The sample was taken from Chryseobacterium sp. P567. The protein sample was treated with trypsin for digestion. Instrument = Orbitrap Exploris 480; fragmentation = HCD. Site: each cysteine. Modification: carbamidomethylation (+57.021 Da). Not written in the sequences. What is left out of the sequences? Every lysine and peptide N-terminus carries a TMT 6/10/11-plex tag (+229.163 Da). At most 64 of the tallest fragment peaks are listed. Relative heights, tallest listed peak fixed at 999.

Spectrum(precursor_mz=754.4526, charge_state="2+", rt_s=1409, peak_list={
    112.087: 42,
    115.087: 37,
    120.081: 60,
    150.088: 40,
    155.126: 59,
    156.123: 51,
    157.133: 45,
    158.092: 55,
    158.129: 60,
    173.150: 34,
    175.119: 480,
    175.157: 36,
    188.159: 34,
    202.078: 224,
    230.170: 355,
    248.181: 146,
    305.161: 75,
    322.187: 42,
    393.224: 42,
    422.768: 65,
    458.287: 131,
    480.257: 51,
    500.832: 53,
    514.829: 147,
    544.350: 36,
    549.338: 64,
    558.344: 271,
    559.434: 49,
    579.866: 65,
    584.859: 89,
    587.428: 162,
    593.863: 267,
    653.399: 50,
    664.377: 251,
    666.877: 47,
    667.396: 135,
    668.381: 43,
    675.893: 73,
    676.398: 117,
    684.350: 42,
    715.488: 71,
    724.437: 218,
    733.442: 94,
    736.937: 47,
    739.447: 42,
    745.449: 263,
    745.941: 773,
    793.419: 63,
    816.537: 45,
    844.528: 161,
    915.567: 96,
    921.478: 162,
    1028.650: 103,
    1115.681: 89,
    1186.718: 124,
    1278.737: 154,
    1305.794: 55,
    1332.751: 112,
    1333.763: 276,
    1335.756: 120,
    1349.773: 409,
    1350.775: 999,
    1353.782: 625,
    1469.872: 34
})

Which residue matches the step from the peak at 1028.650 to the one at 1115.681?
The residue matching the gap of 87.031 is serine (S), residue mass 87.032.

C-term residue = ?
R, arginine.

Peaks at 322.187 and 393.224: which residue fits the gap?
Spacing 71.037 -> alanine (A), residue mass 71.037.

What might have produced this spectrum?
#1 KQEALSAFR | 0.99

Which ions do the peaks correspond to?
y_1	175.119
y_2	322.187
y_3	393.224
y_4	480.257
y_6	664.377
y_7	793.419
y_8	921.478
b_1	587.428
b_2	715.488
b_3	844.528
b_4	915.567
b_4^2	458.287
b_5	1028.650
b_5^2	514.829
b_6	1115.681
b_6^2	558.344
b_7	1186.718
b_7^2	593.863
b_8^2	667.396
y_1-NH3	158.092
y_2-NH3	305.161
b_6-H2O^2	549.338
b_7-H2O^2	584.859
a_1	559.434
a_3	816.537
parent-H2O^2	745.449
parent-NH3^2	745.941
Imm-R-NH3	112.087
Imm-F	120.081
intact tag	230.170

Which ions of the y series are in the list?
y1, y2, y3, y4, y6, y7 and y8.

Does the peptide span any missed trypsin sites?
1, located after K1.

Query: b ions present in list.
b1, b2, b3, b4, b5, b6, b7 and b8.